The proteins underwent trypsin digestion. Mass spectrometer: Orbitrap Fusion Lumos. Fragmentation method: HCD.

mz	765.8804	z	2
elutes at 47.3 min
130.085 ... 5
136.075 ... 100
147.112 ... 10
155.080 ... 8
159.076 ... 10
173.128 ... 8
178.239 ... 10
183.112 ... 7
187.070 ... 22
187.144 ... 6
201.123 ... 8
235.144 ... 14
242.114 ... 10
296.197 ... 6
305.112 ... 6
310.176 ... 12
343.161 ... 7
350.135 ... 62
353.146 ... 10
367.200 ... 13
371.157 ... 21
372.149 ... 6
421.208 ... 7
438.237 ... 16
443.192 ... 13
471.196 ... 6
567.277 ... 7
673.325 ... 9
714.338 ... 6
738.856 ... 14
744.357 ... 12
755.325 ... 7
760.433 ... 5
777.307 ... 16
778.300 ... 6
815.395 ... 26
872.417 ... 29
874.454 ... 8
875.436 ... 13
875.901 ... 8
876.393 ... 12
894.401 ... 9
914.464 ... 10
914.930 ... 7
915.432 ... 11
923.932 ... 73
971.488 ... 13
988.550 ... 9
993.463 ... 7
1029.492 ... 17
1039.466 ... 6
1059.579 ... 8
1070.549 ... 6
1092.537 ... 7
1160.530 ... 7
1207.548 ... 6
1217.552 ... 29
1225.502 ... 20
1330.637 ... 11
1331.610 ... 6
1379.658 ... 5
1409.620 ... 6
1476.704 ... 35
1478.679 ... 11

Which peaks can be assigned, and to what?
y(1) +K 147.11; y(2) +Y 310.18; y(5) +SEF 673.33; y(6) +A 744.36; y(7) +A 815.40; y(8) +V 914.46; y(9) +D 1029.49; y(10) +M 1160.53; y(11) +G 1217.55; y(12) +L 1330.64; b(2) +VT 201.12; y(1)-NH3 130.09; b(2)-H2O 183.11; b(3)-H2O 296.20; a(2) 173.13; Imm-Y 136.08

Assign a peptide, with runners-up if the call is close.
VTLGMDVAASEFYK
Confidence: very high

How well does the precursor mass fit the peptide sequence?
The deviation from the calculated m/z of 765.8791 is +1.7 ppm.

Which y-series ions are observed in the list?
y1, y2, y5, y6, y7, y8, y9, y10, y11 and y12.

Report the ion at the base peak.
The annotation at m/z 136.075 is Imm-Y, which stands for the immonium ion of tyrosine.

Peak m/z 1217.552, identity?
Assignment for m/z 1217.552: y(11), i.e. the last 11 residues (GMDVAASEFYK), charge 1+.